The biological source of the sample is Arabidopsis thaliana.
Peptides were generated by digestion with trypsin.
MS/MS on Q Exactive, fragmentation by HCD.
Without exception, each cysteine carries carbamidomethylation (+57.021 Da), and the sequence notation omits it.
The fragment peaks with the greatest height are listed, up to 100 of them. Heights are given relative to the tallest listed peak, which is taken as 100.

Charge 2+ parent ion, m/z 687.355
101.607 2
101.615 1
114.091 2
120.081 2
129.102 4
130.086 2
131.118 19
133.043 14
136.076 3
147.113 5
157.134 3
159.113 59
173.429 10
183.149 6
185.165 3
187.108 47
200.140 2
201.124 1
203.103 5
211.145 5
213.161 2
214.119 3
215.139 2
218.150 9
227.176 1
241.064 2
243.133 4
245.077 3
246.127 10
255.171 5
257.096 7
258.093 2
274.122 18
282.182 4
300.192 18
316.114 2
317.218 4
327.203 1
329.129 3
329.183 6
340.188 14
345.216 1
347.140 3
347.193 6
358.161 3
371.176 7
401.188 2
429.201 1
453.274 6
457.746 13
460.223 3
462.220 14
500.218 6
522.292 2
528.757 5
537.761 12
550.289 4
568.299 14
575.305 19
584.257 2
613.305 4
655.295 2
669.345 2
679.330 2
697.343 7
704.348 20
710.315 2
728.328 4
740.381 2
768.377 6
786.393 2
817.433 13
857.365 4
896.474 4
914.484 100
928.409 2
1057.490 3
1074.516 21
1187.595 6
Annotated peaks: y1 (147.113); y2 (218.150); y3 (347.193); y4 (462.220); y5 (575.305); y6 (704.348); y7 (817.433); y8 (914.484); y8++ (457.746); y9 (1074.516); y9++ (537.761); y10 (1187.595); b2 (187.108); b3 (300.192); b4 (460.223); y1-H2O (129.102); y1-NH3 (130.086); y2-H2O (200.140); y2-NH3 (201.124); y3-H2O (329.183); y8-H2O (896.474); y9-NH3 (1057.490); y9-H2O++ (528.757); b3-H2O (282.182); a2 (159.113); int(PL-CO) (183.149); int(VI-CO) (185.165); int(PL) (211.145); int(VI) (213.161); int(LE-CO) (215.139); int(LE) (243.133); int(DE) (245.077); int(IC-CO) (246.127); int(CP) (258.093); int(IC) (274.122); int(DEA) (316.114); int(PLE) (340.188); int(ELD) (358.161); int(ICP) (371.176); int(LDEA) (429.201); int(PLEL) (453.274); int(CPLE) (500.218); int(PLELD) (568.299); int(PLELDE) (697.343); imm(C(cam)) (133.043)
Top candidate: SVICPLELDEAK - 99%
Molecular formula: C59H100N14O21S
Monoisotopic mass: 1372.6908 Da
Backbone bonds with an ion: 10 of 11
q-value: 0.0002